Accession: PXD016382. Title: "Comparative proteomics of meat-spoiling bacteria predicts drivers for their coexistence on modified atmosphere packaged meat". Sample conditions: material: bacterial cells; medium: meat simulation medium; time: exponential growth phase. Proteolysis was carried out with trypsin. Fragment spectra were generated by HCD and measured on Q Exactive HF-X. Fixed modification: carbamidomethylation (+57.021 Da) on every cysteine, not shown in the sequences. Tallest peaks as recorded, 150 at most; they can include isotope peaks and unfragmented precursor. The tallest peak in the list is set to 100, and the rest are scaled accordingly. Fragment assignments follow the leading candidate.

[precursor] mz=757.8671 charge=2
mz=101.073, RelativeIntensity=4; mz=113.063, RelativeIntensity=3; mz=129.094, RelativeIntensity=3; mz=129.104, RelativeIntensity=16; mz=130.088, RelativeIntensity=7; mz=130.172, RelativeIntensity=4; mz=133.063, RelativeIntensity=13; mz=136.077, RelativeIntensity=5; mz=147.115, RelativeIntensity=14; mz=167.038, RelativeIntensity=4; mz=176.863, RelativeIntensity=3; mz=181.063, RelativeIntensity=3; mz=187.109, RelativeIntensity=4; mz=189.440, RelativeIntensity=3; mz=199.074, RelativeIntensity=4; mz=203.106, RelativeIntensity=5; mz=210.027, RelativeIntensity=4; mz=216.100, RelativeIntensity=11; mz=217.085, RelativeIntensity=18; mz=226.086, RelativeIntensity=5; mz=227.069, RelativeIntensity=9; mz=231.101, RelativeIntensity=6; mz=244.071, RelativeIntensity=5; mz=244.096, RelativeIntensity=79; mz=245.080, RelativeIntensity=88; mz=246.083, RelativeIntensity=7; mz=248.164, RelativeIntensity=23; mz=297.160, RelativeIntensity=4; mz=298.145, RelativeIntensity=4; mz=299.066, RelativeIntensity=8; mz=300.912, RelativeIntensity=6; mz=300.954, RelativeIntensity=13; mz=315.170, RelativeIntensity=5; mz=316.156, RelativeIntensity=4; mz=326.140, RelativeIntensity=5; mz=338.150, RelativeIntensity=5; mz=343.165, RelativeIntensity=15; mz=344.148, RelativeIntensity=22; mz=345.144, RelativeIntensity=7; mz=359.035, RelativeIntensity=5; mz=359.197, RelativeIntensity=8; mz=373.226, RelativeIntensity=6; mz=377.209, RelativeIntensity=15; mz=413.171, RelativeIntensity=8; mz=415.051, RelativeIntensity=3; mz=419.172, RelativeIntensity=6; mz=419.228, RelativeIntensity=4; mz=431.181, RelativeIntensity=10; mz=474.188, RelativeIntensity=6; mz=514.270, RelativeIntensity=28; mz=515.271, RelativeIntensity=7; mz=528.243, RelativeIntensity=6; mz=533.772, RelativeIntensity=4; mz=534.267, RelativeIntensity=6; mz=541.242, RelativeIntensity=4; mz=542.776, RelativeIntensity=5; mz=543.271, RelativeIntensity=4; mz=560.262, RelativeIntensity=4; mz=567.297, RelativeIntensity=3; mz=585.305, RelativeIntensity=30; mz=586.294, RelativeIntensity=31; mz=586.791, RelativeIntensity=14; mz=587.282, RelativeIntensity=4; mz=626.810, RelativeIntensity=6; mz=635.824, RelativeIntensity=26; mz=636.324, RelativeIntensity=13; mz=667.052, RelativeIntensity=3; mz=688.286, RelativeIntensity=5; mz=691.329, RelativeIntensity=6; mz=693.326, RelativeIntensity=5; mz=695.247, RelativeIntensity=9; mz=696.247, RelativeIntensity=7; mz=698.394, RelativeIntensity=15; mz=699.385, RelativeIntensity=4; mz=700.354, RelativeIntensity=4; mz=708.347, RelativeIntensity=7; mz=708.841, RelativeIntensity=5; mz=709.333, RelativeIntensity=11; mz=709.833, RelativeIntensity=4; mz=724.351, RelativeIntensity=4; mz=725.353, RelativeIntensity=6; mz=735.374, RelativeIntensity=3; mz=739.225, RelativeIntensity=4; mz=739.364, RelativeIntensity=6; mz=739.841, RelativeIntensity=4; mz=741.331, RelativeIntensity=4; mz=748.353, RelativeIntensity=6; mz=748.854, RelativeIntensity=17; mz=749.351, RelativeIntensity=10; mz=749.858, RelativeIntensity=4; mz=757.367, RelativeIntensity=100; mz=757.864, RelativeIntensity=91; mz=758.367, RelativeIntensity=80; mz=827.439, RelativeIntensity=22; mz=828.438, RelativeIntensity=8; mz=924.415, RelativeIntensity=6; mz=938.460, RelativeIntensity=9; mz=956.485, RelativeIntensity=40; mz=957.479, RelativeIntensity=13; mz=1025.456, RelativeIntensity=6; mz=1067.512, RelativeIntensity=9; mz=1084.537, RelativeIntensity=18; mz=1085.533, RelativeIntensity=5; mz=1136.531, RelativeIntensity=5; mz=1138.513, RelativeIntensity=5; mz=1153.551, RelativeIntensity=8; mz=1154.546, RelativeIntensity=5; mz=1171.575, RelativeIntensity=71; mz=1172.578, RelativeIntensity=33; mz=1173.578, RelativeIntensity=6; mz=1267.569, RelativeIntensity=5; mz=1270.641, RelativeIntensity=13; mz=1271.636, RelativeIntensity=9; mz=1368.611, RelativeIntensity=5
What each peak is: 147.115 (y1 +K), 248.164 (y2 +T), 377.209 (y3 +E), 514.270 (y4 +H), 585.305 (y5 +A), 698.394 (y6 +I), 827.439 (y7 +E), 956.485 (y8 +E), 1084.537 (y9 +Q), 542.776 (y9++), 1171.575 (y10 +S), 586.294 (y10++), 1270.641 (y11 +V), 635.824 (y11++), 700.354 (y12++ +Q[+0.9840]), 245.080 (b2 +DQ[+0.9840]), 344.148 (b3 +V), 431.181 (b4 +S), 688.286 (b6 +QE), 1138.513 (b10), 1267.569 (b11 +E), 1368.611 (b12 +T), 129.104 (y1-H2O), 130.088 (y1-NH3), 359.197 (y3-H2O), 567.297 (y5-H2O), 938.460 (y8-H2O), 1067.512 (y9-NH3), 533.772 (y9-H2O++), 534.267 (y9-NH3++), 1153.551 (y10-H2O), 626.810 (y11-H2O++), 227.069 (b2-H2O), 326.140 (b3-H2O), 413.171 (b4-H2O), 541.242 (b5-H2O), 217.085 (a2), 316.156 (a3), 748.854 (precursor-H2O++), 757.864 (precursor++), 187.109 (internal VS), 203.106 (internal ET-CO), 216.100 (internal SQ), 231.101 (internal ET), 297.160 (internal VSQ-H2O), 315.170 (internal VSQ), 338.150 (internal AHE), 345.144 (internal SQE), 474.188 (internal SQEE), 101.073 (immonium Q), 246.083 (b2 13C), 515.271 (y4 13C), 586.791 (y10++ 13C), 636.324 (y11++ 13C), 749.351 (precursor-H2O++ 13C), 749.858 (precursor-H2O++ 13C2), 758.367 (precursor++ 13C), 828.438 (y7 13C), 1085.533 (y9 13C), 1154.546 (y10-H2O 13C), 1172.578 (y10 13C), 1173.578 (y10 13C2), 1271.636 (y11 13C)
Top hit: DQ[+0.9840]VSQEEIAHETK
Reliability: almost certain
Formula: C62H99N17O27
Monoisotopic mass: 1513.6896 Da
Share of listed intensity explained: 68%
Source protein: Elongation factor Ts (tsf, A0AAW8RBL8)
Observed mass: 1513.720 Da
Order not fixed by the main ion series: none